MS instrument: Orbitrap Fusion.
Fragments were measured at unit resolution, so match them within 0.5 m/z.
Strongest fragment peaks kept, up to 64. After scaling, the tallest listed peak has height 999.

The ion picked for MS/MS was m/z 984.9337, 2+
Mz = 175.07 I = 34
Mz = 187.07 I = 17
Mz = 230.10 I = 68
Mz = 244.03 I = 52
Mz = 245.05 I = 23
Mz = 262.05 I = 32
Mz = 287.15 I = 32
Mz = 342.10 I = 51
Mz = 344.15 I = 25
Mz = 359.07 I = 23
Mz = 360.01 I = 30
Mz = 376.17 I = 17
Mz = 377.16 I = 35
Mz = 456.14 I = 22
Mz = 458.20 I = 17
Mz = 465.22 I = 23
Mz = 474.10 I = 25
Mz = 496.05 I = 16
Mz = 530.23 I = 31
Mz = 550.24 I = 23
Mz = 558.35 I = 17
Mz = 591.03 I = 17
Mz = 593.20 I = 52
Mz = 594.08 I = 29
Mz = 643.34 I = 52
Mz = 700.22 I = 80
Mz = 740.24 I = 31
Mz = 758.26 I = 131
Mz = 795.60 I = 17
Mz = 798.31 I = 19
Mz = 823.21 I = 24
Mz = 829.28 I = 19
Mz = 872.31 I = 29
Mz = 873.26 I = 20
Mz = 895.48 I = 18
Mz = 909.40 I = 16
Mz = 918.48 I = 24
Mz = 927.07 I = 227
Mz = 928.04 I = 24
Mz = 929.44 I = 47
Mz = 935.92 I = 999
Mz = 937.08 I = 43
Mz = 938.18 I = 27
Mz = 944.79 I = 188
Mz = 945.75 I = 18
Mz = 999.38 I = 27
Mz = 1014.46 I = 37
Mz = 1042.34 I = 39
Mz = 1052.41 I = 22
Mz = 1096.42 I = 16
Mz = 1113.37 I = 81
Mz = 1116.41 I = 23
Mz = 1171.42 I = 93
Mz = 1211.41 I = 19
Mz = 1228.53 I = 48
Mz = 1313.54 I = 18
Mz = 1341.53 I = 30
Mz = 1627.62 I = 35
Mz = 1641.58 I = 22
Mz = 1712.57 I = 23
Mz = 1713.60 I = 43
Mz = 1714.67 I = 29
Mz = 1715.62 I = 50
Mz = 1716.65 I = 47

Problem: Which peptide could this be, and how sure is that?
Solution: {"(+229.16)-GGGGGQDNGLEGLGNDS(+79.97)R": "secure, 99%"}

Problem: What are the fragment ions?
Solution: 175.07: y_1; 244.03: y_2-98; 287.15: b_1; 342.10: y_2; 344.15: b_2; 359.07: y_3-98; 458.20: b_4; 530.23: y_5-98; 700.22: y_7-98; 740.24: b_7-18; 758.26: b_7; 798.31: y_7; 829.28: y_8-98; 872.31: b_8; 873.26: b_8 iso1; 927.07: y_8; 928.04: y_8 iso1; 929.44: b_9; 935.92: prec-98^2; 999.38: y_10-98; 1014.46: a_10; 1042.34: b_10; 1113.37: y_11-98; 1171.42: b_11; 1341.53: b_13; 1627.62: b_16